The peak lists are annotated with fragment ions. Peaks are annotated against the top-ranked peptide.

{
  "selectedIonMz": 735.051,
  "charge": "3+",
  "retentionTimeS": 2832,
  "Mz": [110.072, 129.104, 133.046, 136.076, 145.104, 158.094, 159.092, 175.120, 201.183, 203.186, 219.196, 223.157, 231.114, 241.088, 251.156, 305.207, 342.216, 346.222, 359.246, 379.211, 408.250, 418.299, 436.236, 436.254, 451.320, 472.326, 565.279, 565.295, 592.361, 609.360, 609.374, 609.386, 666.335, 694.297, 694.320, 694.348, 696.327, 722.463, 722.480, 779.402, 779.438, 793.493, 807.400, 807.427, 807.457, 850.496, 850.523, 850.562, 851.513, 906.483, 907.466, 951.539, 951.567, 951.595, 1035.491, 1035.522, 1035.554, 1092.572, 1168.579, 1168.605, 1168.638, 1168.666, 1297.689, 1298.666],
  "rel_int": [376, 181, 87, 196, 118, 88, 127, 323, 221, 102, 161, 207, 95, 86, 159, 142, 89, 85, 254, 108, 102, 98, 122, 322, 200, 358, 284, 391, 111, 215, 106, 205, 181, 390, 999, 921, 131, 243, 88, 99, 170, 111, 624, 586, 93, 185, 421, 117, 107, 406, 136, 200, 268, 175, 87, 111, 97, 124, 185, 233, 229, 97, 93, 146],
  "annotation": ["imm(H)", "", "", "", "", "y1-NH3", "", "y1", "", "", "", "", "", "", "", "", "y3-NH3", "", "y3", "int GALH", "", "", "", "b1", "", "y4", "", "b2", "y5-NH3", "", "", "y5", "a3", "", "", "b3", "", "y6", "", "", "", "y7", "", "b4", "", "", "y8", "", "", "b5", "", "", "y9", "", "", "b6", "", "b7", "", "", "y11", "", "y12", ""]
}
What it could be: {"[iTRAQ8plex]-MEEIVEGC[Carbamidomethyl]TGALHILAR": "very strong"}
Molecular formula: C87[13C]7H159N26[15N]O29S2; Bond coverage: 15 of 16; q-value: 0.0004; Protein: Catenin beta 1 (CTNNB1, A0ABI7WMP4); Position in protein: 568-584; Taxon: Felis catus; Residues the ladder does not order: L15-A16

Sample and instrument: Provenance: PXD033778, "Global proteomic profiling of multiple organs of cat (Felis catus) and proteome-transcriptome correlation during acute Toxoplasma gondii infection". Species sampled: Felis catus. The sample: time: 7 days post-infection. The peptides come from proteins digested with trypsin. The spectra were recorded on TripleTOF 5600.